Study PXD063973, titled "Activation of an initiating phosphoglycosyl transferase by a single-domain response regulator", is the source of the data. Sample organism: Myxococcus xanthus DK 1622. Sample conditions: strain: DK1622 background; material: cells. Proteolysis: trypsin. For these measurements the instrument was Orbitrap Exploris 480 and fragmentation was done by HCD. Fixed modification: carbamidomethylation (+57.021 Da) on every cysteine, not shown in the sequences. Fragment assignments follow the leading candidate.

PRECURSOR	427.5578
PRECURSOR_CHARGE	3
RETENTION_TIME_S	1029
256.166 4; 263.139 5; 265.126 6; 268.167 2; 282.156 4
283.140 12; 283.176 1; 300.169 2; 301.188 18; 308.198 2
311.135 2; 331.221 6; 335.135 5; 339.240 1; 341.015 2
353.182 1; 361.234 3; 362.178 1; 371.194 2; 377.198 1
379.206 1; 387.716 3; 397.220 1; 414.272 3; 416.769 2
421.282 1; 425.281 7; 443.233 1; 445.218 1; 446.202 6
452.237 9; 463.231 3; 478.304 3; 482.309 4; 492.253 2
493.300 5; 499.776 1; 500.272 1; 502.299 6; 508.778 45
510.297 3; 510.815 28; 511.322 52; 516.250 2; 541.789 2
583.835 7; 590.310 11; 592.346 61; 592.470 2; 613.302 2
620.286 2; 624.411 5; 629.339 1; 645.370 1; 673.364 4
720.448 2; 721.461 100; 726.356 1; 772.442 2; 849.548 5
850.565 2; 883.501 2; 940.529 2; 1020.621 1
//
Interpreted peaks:
331.221,y2
379.206,y6-NH3++
387.716,y6++
443.233,y7-H2O++
452.237,y7++
499.776,y8-H2O++
508.778,y8++
516.250,y4-NH3
590.310,y9++
629.339,y5-NH3
Plausible peptides:
- TYLEQLSDRR (confidence 0.99)
Modified residues: none
Elemental formula: C54H89N17O19
Monoisotopic mass: 1279.6521 Da
Precursor error: -0.4 ppm
Bond coverage: 5 of 9
Protein match: Cyclic nucleotide-binding domain protein (MXAN_2521, Q1D9D3)
Position in protein: 414-423
Stretches of unproven order: Q5-D8
Another precursor seems to contribute: VYGNKPLPIGPK (3+), giving b2 263.139, y3 301.188, y4 414.272, y5 511.322, y6 624.411, y7 721.461, b7 772.442, y10 1020.621